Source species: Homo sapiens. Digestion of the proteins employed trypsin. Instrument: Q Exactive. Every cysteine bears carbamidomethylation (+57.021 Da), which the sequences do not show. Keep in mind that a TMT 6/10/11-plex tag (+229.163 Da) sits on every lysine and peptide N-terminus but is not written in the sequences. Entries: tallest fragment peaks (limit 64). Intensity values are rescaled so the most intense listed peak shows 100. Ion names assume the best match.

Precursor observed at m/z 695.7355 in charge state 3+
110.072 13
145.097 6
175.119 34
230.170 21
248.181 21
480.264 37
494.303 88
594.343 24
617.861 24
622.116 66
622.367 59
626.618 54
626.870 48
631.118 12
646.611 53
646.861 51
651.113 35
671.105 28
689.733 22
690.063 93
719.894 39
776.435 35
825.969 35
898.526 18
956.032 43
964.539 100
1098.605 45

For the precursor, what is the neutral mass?
Taking the proton mass 1.00728 off the m/z and then multiplying by 3 gives 2084.185 Da.

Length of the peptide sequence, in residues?
13 residues long.

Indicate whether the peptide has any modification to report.
Nope.

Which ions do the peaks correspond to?
110.072: imm. H | 175.119: y1 | 230.170: tag ion | 494.303: b4^2+ | 594.343: b6^2+ | 689.733: parent-H2O^3+ | 690.063: parent-NH3^3+ | 719.894: b8^2+ | 776.435: b9^2+ | 825.969: b10^2+ | 898.526: y7 | 1098.605: y9

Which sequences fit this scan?
- KREDAEHNLVLFR [0.99]